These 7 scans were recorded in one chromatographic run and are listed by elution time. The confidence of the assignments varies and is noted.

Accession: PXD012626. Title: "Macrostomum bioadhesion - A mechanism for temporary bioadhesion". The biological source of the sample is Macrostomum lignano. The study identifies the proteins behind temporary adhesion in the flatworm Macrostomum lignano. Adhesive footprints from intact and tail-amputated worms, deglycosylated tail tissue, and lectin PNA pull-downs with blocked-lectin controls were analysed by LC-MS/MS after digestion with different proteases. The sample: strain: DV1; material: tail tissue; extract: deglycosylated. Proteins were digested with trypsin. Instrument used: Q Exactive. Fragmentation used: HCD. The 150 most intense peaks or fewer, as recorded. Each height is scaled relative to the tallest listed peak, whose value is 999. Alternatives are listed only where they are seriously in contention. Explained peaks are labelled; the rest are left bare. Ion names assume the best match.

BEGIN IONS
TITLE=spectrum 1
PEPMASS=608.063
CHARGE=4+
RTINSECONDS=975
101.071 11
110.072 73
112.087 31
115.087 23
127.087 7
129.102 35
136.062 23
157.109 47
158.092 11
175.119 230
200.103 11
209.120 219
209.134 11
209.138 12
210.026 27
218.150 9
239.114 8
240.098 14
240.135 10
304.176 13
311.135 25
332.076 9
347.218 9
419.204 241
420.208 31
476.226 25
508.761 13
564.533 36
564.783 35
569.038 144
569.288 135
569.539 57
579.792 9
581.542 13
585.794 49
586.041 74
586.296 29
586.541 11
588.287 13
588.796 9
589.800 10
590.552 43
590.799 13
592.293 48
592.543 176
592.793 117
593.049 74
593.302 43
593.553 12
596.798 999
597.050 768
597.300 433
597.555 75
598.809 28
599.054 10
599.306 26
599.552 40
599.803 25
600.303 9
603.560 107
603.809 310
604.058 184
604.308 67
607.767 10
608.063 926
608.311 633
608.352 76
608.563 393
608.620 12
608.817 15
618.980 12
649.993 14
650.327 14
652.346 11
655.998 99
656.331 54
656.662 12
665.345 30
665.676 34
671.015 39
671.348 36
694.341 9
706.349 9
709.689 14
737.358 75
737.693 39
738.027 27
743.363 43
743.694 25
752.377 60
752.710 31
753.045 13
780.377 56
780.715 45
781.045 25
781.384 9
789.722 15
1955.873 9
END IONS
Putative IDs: unassigned

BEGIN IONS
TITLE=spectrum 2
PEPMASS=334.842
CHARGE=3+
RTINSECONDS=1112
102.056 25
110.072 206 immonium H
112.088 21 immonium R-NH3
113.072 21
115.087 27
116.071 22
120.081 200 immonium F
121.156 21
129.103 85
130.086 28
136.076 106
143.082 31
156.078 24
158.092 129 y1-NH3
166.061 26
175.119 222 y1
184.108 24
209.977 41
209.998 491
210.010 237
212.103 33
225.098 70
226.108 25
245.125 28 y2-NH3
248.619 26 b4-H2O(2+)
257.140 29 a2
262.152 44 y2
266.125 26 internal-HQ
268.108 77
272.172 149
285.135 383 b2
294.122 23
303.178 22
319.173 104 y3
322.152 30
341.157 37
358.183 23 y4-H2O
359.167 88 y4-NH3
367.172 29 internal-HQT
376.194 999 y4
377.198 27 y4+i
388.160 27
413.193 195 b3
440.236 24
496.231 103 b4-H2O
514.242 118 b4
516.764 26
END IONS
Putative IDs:
  FHQTIGGSR [99%]
Monoisotopic mass: 1001.5043 Da
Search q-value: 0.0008

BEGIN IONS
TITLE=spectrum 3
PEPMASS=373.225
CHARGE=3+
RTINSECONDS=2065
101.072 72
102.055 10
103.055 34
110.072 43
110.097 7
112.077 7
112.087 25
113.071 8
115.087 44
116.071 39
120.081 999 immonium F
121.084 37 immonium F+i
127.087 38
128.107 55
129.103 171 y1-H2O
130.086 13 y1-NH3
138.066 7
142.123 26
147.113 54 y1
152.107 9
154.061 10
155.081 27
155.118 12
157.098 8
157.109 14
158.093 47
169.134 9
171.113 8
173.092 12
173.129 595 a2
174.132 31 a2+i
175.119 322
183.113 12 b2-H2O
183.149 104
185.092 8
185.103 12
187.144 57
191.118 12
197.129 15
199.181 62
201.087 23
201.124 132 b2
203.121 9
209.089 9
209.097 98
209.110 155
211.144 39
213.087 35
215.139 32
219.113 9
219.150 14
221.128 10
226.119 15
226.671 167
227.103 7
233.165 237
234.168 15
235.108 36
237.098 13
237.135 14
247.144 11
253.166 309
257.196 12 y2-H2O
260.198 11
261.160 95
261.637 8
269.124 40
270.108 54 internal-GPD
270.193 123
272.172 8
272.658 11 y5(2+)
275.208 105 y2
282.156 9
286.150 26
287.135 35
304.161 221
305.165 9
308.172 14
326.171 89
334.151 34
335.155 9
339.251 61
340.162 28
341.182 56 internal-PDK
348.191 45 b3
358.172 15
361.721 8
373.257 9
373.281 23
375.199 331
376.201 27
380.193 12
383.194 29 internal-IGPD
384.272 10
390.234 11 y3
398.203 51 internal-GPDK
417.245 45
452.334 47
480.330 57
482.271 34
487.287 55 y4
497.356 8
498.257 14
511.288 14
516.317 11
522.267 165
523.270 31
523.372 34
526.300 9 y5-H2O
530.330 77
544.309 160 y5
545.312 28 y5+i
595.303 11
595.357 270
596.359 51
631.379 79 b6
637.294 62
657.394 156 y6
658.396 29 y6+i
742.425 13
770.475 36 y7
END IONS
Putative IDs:
  TVFLIGPDKK [99%]
Monoisotopic mass: 1116.6543 Da
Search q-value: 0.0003
Likely co-fragmented peptide: LRPIDFAER (3+, m/z 372.88): y1 = 175.119; b2 = 270.193; y2 = 304.161; y3 = 375.199; b4 = 480.330; y4 = 522.267; b5 = 595.357; y5 = 637.294; b6 = 742.425

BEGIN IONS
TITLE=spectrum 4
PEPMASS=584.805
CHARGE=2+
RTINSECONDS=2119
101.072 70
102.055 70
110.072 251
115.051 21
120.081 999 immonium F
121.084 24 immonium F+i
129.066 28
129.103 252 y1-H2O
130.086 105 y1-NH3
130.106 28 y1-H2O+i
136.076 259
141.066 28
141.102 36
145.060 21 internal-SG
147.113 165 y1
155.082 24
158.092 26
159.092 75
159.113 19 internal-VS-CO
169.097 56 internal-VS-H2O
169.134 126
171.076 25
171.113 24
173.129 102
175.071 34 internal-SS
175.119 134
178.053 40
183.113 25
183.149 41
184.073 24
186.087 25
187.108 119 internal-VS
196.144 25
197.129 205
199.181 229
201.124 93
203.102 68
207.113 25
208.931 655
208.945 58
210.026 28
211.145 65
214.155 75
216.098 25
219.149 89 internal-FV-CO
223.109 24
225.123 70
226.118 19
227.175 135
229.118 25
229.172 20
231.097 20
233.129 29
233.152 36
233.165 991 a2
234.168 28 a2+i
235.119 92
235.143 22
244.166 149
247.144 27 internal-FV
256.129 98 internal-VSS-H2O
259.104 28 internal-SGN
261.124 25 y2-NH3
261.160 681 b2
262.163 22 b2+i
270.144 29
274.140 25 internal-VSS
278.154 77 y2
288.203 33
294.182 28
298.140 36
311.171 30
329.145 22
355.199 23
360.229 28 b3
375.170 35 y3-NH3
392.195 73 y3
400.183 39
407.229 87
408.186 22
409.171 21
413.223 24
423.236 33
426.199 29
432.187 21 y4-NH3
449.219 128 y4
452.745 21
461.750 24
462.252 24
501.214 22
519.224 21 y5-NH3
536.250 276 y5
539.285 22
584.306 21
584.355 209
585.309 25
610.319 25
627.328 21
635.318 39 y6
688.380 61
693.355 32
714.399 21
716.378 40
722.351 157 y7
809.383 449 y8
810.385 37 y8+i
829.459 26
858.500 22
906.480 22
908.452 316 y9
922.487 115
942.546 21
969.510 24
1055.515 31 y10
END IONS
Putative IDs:
  LFVSSVSGNMK [99%]
Monoisotopic mass: 1167.5958 Da
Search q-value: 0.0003

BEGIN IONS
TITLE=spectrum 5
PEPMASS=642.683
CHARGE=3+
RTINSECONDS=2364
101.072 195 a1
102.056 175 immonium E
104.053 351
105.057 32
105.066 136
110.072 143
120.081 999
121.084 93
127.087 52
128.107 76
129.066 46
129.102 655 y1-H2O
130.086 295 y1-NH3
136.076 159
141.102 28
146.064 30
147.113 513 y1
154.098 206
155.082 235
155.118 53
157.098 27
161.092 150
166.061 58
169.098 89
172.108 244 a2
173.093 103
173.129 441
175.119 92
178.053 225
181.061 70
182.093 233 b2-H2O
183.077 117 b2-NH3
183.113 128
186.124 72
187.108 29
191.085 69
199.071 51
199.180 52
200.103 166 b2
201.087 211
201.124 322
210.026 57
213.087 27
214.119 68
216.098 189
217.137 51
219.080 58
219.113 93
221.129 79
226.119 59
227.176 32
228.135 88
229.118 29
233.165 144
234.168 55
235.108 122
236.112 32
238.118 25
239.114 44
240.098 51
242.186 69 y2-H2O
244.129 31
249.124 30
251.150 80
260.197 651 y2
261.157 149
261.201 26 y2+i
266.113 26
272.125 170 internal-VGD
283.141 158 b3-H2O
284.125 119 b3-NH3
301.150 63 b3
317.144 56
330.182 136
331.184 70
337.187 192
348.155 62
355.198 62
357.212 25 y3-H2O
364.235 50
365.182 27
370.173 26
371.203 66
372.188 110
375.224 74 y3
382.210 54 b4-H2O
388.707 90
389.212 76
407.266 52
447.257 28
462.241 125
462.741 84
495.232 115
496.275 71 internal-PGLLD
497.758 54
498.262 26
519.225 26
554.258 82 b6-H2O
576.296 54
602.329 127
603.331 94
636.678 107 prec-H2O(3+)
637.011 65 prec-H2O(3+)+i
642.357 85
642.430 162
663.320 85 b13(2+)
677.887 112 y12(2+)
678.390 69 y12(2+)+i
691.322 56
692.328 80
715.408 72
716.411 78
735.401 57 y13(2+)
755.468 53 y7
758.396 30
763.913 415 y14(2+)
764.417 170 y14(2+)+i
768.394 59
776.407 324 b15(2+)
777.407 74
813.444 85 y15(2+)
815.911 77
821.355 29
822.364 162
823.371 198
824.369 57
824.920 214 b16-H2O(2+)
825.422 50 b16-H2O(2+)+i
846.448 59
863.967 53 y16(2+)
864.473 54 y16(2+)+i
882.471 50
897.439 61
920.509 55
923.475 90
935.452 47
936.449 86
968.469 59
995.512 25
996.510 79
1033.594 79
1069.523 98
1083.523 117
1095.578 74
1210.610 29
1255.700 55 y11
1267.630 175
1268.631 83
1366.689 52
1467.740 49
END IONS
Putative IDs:
  QATVGDVNTERPGLLDLK [99%]
Monoisotopic mass: 1925.0218 Da
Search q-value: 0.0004

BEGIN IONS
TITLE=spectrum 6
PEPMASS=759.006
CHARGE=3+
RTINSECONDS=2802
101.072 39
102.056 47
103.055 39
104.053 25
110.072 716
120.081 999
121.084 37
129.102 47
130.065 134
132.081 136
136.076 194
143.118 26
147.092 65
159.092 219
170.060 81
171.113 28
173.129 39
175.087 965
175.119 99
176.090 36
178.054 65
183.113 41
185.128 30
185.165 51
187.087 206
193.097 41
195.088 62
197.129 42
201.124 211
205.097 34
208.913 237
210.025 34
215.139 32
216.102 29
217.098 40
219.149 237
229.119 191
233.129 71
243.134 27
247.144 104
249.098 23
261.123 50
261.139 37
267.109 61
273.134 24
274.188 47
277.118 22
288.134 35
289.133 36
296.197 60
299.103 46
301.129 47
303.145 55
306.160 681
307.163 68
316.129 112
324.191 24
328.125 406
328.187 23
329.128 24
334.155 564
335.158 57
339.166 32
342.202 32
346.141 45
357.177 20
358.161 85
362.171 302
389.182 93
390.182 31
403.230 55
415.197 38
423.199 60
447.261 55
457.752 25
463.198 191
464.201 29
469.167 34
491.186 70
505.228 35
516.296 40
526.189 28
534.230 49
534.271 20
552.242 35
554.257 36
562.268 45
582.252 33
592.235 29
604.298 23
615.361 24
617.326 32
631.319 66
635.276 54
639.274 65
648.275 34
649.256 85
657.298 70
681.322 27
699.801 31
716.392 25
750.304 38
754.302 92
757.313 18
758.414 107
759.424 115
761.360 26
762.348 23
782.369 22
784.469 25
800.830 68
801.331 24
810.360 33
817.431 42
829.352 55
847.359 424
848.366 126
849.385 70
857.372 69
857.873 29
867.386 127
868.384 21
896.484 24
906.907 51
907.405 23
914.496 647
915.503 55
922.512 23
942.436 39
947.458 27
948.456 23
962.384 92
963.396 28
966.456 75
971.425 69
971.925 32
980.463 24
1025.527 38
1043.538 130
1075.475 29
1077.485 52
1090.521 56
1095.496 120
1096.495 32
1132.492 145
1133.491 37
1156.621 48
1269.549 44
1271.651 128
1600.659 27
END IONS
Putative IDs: unassigned

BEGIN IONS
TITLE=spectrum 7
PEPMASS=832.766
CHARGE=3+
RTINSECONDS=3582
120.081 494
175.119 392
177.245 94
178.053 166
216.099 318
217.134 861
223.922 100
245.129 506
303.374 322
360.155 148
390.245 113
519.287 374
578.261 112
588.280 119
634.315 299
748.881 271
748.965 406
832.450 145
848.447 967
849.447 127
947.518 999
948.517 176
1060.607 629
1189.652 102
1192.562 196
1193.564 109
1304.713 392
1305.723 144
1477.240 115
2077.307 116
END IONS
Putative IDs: no confident match